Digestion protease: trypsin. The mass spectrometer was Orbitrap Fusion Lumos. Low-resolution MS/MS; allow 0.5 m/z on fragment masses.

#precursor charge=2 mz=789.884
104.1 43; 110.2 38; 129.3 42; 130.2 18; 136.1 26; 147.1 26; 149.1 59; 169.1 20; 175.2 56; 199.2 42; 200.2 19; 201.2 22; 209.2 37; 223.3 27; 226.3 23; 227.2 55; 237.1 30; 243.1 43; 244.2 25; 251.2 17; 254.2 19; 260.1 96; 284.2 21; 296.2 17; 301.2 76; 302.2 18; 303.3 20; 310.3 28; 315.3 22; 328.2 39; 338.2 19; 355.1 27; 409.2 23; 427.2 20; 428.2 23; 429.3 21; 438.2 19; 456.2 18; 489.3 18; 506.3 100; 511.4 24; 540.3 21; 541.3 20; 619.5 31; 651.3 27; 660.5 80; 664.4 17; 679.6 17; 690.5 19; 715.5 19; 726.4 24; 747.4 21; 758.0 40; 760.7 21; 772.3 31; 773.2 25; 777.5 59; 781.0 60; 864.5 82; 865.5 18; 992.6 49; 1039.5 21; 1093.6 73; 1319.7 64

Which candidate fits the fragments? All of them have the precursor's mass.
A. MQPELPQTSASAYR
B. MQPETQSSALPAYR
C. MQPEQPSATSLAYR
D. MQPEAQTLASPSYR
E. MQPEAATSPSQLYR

B - MQPETQSSALPAYR. Count the b and y ions that match: 7 for A, 14 for B, 8 for C, 7 for D and 7 for E.

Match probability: 0.99
Peak assignments:
136.1 imm Y
175.2 y1
243.1 b2-NH3
260.1 b2
338.2 y2
409.2 y3
489.3 y4-NH3
506.3 y4
619.5 y5
660.5 y12^2+
690.5 y6
715.5 y13-H2O^2+ or b6
777.5 y7
781.0 p-H2O^2+
864.5 y8
865.5 y8 13C
992.6 y9
1093.6 y10
1319.7 y12